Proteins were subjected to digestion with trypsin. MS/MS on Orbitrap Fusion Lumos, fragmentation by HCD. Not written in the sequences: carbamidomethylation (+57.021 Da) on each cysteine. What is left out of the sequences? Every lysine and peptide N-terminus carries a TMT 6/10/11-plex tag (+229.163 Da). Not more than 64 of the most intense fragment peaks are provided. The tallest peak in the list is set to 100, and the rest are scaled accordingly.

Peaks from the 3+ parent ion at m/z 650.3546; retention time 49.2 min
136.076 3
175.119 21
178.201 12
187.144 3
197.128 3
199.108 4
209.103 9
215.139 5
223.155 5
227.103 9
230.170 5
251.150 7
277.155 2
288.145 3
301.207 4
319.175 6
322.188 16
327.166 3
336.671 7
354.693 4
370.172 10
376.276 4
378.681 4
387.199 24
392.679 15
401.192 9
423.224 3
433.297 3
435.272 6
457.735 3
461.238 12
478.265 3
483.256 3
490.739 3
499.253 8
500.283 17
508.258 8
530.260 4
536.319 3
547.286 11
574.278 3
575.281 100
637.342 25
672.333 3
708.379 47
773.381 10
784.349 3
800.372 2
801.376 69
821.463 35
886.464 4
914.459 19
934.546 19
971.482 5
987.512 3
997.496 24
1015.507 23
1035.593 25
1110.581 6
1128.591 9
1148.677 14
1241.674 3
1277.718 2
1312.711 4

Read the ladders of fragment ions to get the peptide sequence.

Charge 3+ and m/z 650.3546 put the neutral mass of the precursor at 1948.042 Da.

With water plus a proton (19.018) as the starting point, the y ladder from the C-terminus reads:
y1 175.119: +156.101 = R
y3 387.199: +212.080 = a gap that may be D + P (this step gives no order)
y4 500.283: +113.084 = L/I
y5 637.342: +137.059 = H
y6 708.379: +71.037 = A
y7 821.463: +113.084 = L/I
y8 934.546: +113.083 = L/I
y9 1035.593: +101.047 = T
y10 1148.677: +113.084 = L/I
y11 1277.718: +129.041 = E
Spacing between the final y ion and MH+: 671.33 = unidentified residues

b ions in order from the N-terminus, measured from a proton (1.007):
b1 301.207: +300.200 = A with the terminal +229.16
b2 461.238: +160.031 = C(+57.02)
b3 575.281: +114.043 = N
b4 672.333: +97.052 = P
b5 801.376: +129.043 = E
b6 914.459: +113.083 = L/I
b7 1015.507: +101.048 = T
b8 1128.591: +113.084 = L/I
b9 1241.674: +113.083 = L/I
b10 1312.711: +71.037 = A

These steps get as far as ACNPELTLLAHL<gap 212.080>R, leaving the gaps open. I and L are not distinguished.

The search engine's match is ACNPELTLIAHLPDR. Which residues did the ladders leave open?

212.080 = PD (calculated 212.080)
Its calculated mass is 1948.040 Da, and the precursor gives 1948.042.

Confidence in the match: confident
Labelled peaks: y1 = 175.119, y3 = 387.199, y4 = 500.283, y5 = 637.342, y5^2+ = 319.175, y6 = 708.379, y6^2+ = 354.693, y7 = 821.463, y8 = 934.546, y9 = 1035.593, y10 = 1148.677, y11 = 1277.718, b1 = 301.207, b2 = 461.238, b3 = 575.281, b4 = 672.333, b5 = 801.376, b6 = 914.459, b7 = 1015.507, b8 = 1128.591, b9 = 1241.674, b10 = 1312.711, y3-NH3 = 370.172, y4-NH3 = 483.256, b5-NH3 = 784.349, b7-H2O = 997.496, b8-H2O = 1110.581, a3 = 547.286, a5 = 773.381, a6 = 886.464, a7 = 987.512, int(LT-CO) = 187.144, int(LT-H2O) = 197.128, int(PE-CO) = 199.108, int(AH) = 209.103, int(LT) = 215.139, int(HL-CO) = 223.155, int(PE) = 227.103, int(HL) = 251.150, int(IAH) = 322.188, int(LIAH) = 435.272, tag ion = 230.170